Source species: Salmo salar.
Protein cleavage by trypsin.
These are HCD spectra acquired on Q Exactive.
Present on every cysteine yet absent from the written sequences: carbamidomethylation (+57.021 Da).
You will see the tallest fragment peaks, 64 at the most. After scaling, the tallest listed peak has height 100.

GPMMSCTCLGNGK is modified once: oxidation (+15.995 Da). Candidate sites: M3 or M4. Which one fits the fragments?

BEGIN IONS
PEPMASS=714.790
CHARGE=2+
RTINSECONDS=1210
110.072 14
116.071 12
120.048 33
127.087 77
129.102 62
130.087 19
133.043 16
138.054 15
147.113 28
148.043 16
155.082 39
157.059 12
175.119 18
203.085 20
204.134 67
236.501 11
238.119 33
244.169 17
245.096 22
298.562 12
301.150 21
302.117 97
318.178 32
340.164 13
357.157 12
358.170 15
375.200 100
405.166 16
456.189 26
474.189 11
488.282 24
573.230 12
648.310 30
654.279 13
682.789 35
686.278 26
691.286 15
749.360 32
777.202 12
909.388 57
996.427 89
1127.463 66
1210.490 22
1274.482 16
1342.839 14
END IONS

b3 at 302.117 and y10 at 1127.463 can be matched with the modification on M3, but not with it on M4. Modified at M3: GPM(+15.99)MSCTCLGNGK.

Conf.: very high
Ion assignments: 147.113 (y1 +K), 204.134 (y2 +G), 318.178 (y3 +N), 375.200 (y4 +G), 488.282 (y5 +L), 648.310 (y6 +C), 749.360 (y7 +T), 909.388 (y8 +C), 996.427 (y9 +S), 1127.463 (y10 +M), 1274.482 (y11 +M(+15.99)), 686.278 (y12++ +P), 155.082 (b2 +GP), 302.117 (b3 +M(+15.99)), 129.102 (y1-H2O), 130.087 (y1-NH3), 301.150 (y3-NH3), 358.170 (y4-NH3), 654.279 (y12-CH4SO++), 238.119 (b3-CH4SO), 456.189 (b5-CH4SO), 127.087 (a2), 682.789 (prec-CH4SO++), 245.096 (int. PM(+15.99)), 133.043 (Imm-C(cam))